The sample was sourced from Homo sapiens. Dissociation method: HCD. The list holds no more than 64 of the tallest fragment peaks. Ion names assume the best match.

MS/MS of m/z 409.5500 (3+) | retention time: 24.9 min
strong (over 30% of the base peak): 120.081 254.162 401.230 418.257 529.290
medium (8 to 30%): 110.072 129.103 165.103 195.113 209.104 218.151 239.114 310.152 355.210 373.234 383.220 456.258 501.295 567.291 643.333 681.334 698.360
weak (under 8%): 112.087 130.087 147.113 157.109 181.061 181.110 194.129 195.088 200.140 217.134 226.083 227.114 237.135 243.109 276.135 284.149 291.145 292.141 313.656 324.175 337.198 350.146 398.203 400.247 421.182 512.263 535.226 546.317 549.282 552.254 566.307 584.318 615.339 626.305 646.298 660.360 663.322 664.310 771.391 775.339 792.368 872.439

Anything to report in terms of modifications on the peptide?
Negative.

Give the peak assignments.
147.113  y1
218.151  y2
355.210  y3
456.258  y4
584.318  y5
698.360  y6
254.162  b2
401.230  b3
529.290  b4
643.333  b5
771.391  b6
872.439  b7
129.103  y1-18
130.087  y1-17
200.140  y2-18
337.198  y3-18
566.307  y5-18
567.291  y5-17
284.149  y5-17^2
681.334  y6-17
237.135  b2-17
383.220  b3-18
512.263  b4-17
626.305  b5-17
313.656  b5-17^2
373.234  a3
501.295  a4
615.339  a5
181.110  internal HA-28
209.104  internal HA
239.114  internal TH
243.109  internal QN
276.135  internal FQ
292.141  internal THA-18
310.152  internal THA
110.072  immonium H
112.087  immonium R-17
120.081  immonium F

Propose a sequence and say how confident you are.
RPFQNQTHAK
Confidence: very likely

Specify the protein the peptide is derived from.
Mitogen-activated protein kinase 8 (MAPK8, P45983), residues 59 to 68; number of other genes with the same peptide: 2.

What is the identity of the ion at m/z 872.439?
The peak at m/z 872.439 belongs to b7, i.e. the first 7 residues (RPFQNQT), charge 1+.

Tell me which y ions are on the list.
y1, y2, y3, y4, y5 and y6.

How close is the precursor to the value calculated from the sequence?
Error in ppm: -2.8 (calculated m/z 409.5511).